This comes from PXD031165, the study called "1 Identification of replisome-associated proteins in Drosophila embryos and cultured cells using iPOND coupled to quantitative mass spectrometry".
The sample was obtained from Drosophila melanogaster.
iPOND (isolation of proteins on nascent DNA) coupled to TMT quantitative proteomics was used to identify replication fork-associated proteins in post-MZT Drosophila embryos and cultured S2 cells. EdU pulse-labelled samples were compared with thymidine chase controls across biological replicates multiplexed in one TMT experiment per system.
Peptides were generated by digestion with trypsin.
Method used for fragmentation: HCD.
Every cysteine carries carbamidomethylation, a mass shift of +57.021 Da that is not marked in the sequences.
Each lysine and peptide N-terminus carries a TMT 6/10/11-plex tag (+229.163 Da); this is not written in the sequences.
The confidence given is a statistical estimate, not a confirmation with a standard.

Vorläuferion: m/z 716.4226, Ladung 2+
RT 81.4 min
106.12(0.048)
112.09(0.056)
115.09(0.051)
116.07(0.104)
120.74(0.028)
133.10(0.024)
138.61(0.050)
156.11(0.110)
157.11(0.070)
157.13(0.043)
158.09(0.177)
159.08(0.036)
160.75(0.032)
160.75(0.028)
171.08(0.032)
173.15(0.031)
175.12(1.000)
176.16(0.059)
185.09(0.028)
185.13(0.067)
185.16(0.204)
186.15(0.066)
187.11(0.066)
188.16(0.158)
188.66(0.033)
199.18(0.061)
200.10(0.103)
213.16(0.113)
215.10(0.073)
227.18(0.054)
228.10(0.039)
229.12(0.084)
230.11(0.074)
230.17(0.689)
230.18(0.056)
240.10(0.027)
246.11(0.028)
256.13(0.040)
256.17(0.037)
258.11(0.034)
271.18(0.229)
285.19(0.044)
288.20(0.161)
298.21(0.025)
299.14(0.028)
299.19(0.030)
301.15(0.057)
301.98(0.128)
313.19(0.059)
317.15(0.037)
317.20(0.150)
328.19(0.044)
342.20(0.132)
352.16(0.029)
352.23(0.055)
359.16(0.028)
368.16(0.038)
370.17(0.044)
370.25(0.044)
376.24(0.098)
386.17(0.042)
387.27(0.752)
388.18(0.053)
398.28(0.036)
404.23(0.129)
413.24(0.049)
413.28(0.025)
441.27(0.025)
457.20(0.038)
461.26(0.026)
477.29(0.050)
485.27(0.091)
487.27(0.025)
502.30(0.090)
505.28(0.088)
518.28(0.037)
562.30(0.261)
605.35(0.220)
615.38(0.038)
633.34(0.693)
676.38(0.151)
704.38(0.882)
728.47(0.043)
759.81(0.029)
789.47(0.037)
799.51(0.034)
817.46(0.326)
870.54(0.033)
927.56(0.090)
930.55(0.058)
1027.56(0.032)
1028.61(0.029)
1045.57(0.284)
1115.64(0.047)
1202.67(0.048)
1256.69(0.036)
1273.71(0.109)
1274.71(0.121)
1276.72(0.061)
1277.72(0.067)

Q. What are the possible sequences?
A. SSTGAALLDVIR
Posterior probability: 99%

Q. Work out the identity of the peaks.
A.
175.12	y1
288.20	y2
387.27	y3
502.30	y4
615.38	y5
728.47	y6
799.51	y7
870.54	y8
927.56	y9
1028.61	y10
1115.64	y11
317.20	b1
404.23	b2
505.28	b3
562.30	b4
633.34	b5
704.38	b6
817.46	b7
930.55	b8
1045.57	b9
157.11	y1-18
158.09	y1-17
271.18	y2-17
370.25	y3-17
485.27	y4-17
487.27	b3-18
1027.56	b9-18
376.24	a2
477.29	a3
605.35	a5
676.38	a6
789.47	a7
157.13	internal-AL-28
159.08	internal-TG
185.13	internal-AL
185.16	internal-VI-28
187.11	internal-DV-28
199.18	internal-LL-28
200.10	internal-GAA
213.16	internal-VI
215.10	internal-DV
227.18	internal-LL
228.10	internal-STG-18
229.12	internal-LD
230.11	internal-TGA
246.11	internal-STG
256.17	internal-AAL
298.21	internal-ALL
301.15	internal-TGAA
313.19	internal-GAAL
317.15	internal-STGA
328.19	internal-LDV
342.20	internal-LLD
413.24	internal-ALLD
441.27	internal-LLDV
112.09	imm. R-17
230.17	intact tag

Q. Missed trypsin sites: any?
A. Zero.

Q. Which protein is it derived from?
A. COP9 signalosome complex subunit 7 (CSN7, Q9V4S8), residues 29 to 40.